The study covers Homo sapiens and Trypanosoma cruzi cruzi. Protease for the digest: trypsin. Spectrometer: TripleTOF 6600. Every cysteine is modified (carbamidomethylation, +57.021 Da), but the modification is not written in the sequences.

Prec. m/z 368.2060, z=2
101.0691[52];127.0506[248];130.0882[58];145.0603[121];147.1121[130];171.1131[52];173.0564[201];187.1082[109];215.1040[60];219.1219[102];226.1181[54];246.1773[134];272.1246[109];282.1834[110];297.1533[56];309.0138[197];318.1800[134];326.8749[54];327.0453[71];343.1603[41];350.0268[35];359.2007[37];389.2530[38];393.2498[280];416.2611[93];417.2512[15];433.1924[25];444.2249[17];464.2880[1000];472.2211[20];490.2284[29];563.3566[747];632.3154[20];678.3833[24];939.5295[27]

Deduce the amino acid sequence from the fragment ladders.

The uncharged mass of the precursor at m/z 368.2060 (2+) is 734.397 Da.

y series, reading in from the C-terminus, initial value water plus a proton (19.018):
y1 147.1121: +128.0943 = K
y2 246.1773: +99.0652 = V
y3 393.2498: +147.0725 = F
y4 464.2880: +71.0382 = A
y5 563.3566: +99.0686 = V
y6 678.3833: +115.0267 = D
Whole peptide (MH+) minus the last y ion: 57.02 = G

b series | from N-terminus | start H+ (1.007):
b2 173.0564: +172.0491 = maybe D + G; order not shown
b3 272.1246: +99.0682 = V
b4 343.1603: +71.0357 = A
b5 490.2284: +147.0681 = F
Going from the last b ion to the whole peptide (MH+ minus water): 227.17 = maybe K + V; order not shown

Answer: the peptide is GDVAFVK, with calculated mass 734.396 Da.

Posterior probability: 99%
Ions assigned: 147.1121 (y1), 246.1773 (y2), 393.2498 (y3), 464.2880 (y4), 563.3566 (y5), 282.1834 (y5++), 678.3833 (y6), 173.0564 (b2), 272.1246 (b3), 343.1603 (b4), 490.2284 (b5), 130.0882 (y1-NH3), 472.2211 (b5-H2O), 145.0603 (a2), 359.2007 (parent-H2O++), 171.1131 (internal VA), 187.1082 (internal DV-CO), 215.1040 (internal DV), 318.1800 (internal VAF), 417.2512 (internal VAFV)